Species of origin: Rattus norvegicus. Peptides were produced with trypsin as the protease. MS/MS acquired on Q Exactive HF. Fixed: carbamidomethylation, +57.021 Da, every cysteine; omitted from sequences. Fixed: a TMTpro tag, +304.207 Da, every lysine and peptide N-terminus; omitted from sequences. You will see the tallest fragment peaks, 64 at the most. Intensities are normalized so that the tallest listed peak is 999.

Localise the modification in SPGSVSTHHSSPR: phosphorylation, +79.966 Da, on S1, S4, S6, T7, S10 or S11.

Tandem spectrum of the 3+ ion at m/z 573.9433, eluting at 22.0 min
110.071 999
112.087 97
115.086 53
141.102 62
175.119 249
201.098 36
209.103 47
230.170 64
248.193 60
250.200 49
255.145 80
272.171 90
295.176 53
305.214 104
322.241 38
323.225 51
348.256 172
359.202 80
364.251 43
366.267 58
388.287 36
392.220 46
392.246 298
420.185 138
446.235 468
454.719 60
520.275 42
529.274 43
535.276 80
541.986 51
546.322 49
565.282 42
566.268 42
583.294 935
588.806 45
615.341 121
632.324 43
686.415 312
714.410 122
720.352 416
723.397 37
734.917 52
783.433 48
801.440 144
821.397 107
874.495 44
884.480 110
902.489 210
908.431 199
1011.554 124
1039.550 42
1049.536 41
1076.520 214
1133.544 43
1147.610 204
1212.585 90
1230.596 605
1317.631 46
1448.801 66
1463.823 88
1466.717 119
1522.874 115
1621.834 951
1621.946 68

Result: site S4, SPGS[Phospho]VSTHHSSPR. Modification at S4 explains y8++ at 454.719 and y8+ at 908.431; modification at S6 does not. Take b1+ at 392.246 and b3+ at 546.322: this evidence fits S4 and not S1. S4, not T7, is consistent with y8++ at 454.719, y7+ at 821.397 and y8+ at 908.431.

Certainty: confident, 99%
Peak identities:
ion	m/z
Imm-H	110.071
Imm-R-NH3	112.087
y1+	175.119
y2-NH3+	255.145
y2+	272.171
tag ion	305.214
y3+	359.202
a1+	364.251
b1+	392.246
y4+	446.235
y8++	454.719
b8-H3PO4++	520.275
b3+	546.322
y5-H2O+	565.282
y5-NH3+	566.268
y5+	583.294
b9-H3PO4++	588.806
b4-H3PO4+	615.341
b10-H3PO4++	632.324
b5-H3PO4+	714.410
y6+	720.352
b6-H3PO4+	801.440
y7+	821.397
b7-H3PO4+	902.489
y8+	908.431
b8-H3PO4+	1039.550
y10-H3PO4+	1076.520
y11-H3PO4+	1133.544
y12-H3PO4+	1230.596